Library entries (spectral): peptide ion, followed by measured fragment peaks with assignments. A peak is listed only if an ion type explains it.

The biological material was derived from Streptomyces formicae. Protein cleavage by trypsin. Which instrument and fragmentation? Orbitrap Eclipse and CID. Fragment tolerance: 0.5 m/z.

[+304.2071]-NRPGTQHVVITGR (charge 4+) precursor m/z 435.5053
333.09  8 (y3)
398.99  69 (b8 3+)
446.30  34 (y4)
447.21  5 (y4 M+1)
479.74  9 (b6 2+)
545.37  68 (y5)
546.33  10 (y5 M+1)
548.25  100 (b7 2+)
597.90  13 (b8 2+)
Estimated probability: 0.99

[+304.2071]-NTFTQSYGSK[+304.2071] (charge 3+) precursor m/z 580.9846
379.70  6 (y4 2+)
451.33  32 (y1)
478.42  5 (y6-H2O 2+)
483.29  20 (b6-H2O 2+)
492.30  23 (a2 or b6 2+)
538.33  25 (y2)
564.77  100 (b7-H2O 2+)
595.38  65 (y3)
596.32  11 (y3 M+1)
602.45  31 (b8 2+)
645.84  25 (b9 2+)
667.37  8 (b3)
758.45  8 (y4)
768.41  5 (b4)
845.45  5 (y5)
896.51  8 (b5)
965.47  8 (b6-H2O)
983.54  8 (b6)
Estimated probability: 0.99

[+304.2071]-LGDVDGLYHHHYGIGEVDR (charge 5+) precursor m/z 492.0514
290.13  6 (y2)
389.17  9 (y3)
418.36  15 (b1)
475.38  4 (b2)
518.13  7 (y4)
590.21  100 (b3 or y15 3+)
623.38  16 (y16 3+)
661.47  12 (y17 3+ or a4)
680.53  16 (y18 3+)
690.39  22 (b16 3+)
Estimated probability: 0.98

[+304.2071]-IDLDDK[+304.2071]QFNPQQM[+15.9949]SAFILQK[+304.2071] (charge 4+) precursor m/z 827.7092
451.31  69 (y1)
562.41  25 (y2-NH3)
579.36  100 (y2)
580.31  22 (y2 M+1)
692.46  76 (y3)
693.42  26 (y3 M+1)
792.47  52 (b8 2+)
805.63  29 (y4)
849.47  89 (b9 2+)
952.61  13 (y5)
961.99  18 (b11 2+)
1026.03  20 (b12 2+)
1178.56  28 (b15 2+)
1252.17  22 (b16 2+)
Estimated probability: 0.99

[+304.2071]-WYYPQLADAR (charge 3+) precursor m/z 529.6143
246.14  9 (y2)
361.13  6 (y3)
385.74  100 (y7 2+)
409.20  19 (b3 2+)
432.29  21 (y4)
433.23  5 (y4 M+1)
545.29  13 (y5)
546.28  6 (y5 M+1)
578.33  15 (b6 2+)
654.36  39 (b2)
655.28  17 (b2 M+1)
673.33  5 (y6)
770.46  40 (y7)
789.51  13 (a3)
817.47  64 (b3)
818.49  44 (b3 M+1)
Estimated probability: 0.99